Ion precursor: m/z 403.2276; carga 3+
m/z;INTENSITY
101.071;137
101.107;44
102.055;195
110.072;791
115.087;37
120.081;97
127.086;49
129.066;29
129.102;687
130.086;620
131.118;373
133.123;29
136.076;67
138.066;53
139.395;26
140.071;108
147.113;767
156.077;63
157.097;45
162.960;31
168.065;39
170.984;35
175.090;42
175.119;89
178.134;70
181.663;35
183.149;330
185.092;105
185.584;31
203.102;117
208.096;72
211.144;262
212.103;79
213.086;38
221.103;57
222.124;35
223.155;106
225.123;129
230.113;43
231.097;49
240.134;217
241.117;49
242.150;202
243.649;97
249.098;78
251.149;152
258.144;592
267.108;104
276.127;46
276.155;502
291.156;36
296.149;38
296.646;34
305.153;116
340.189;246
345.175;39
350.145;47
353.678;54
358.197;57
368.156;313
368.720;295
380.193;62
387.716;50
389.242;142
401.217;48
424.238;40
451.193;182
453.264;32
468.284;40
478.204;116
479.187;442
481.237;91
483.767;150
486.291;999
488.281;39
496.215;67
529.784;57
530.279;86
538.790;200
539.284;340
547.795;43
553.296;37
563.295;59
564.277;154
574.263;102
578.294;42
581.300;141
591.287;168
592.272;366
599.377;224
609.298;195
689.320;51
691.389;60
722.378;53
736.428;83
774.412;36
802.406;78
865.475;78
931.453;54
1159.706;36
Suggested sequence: IQTEHLPIEK, 99%
Modified residues: none
Chemical formula: C54H90N14O17
Calculated mass: 1206.6608 Da
Intensity explained: 72%
Backbone bonds with an ion: 9 of 9
Observed mass: 1206.661 Da
Stretches of unproven order: none
Assigned peaks:
immonium Q 101.071
immonium K 101.107
immonium E 102.055
immonium H 110.072
y1-H2O 129.102
y1-NH3 130.086
y1 147.113
int. LP-CO 183.149
int. TE-CO 203.102
int. LP 211.144
int. QT-H2O 212.103
int. TE-H2O 213.086
int. HL-CO 223.155
b2-NH3 225.123
int. QT 230.113
int. TE 231.097
b2 242.150
y4++ 243.649
int. EH-H2O 249.098
int. HL 251.149
y2-H2O 258.144
int. EH 267.108
y2 276.155
b5-H2O++ 296.149
b5++ 305.153
int. TEH-H2O 350.145
int. TEH 368.156
y6++ 368.720
int. EHL 380.193
y3 389.242
b7-H2O++ 401.217
y7-H2O++ 424.238
y4-H2O 468.284
int. TEHL 481.237
y8++ 483.767
y4 486.291
int. QTEH 496.215
y9-H2O++ 538.790
y9-NH3++ 539.284
y9++ 547.795
a5 581.300
b5-H2O 591.287
b5-NH3 592.272
y5 599.377
b5 609.298
b6 722.378
y6 736.428
b7-NH3 802.406
y7 865.475

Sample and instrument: The protease used was trypsin. The fragmentation method was HCD, and the measurements were made on Q Exactive HF.